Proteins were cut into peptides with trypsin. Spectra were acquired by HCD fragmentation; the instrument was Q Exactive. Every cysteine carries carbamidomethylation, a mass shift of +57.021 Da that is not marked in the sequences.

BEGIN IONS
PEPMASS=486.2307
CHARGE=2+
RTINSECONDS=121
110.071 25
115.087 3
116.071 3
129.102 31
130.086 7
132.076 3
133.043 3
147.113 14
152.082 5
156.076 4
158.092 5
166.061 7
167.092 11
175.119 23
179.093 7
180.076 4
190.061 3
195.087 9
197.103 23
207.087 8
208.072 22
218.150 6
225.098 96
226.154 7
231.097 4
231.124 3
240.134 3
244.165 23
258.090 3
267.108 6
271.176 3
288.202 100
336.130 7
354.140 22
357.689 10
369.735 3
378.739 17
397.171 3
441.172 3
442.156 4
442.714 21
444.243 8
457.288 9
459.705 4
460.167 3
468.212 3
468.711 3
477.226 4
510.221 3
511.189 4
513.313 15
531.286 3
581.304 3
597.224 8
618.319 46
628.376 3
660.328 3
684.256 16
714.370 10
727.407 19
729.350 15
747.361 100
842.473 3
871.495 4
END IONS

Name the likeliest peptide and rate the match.
SHESQDLR
Confidence in the match: confident, 99%

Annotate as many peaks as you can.
immonium H (110.07), y1-NH3 (158.09), y1 (175.12), a2 (197.10), b2-H2O (207.09), b2 (225.10), HE internal (267.11), y2-NH3 (271.18), y2 (288.20), b3-H2O (336.13), b3 (354.14), b4 (441.17), y7^2 (442.71), ESQD internal (460.17), p-H2O^2 (477.23), y4 (531.29), y5 (618.32), b6 (684.26), y6-H2O (729.35), y6 (747.36)

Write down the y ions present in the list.
y1, y2, y4, y5, y6 and y7.

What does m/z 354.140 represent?
Ion b3 is the peak at m/z 354.140: the first 3 residues (SHE), charge 1+.

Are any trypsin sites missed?
There are none.

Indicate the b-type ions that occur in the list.
b2, b3, b4 and b6.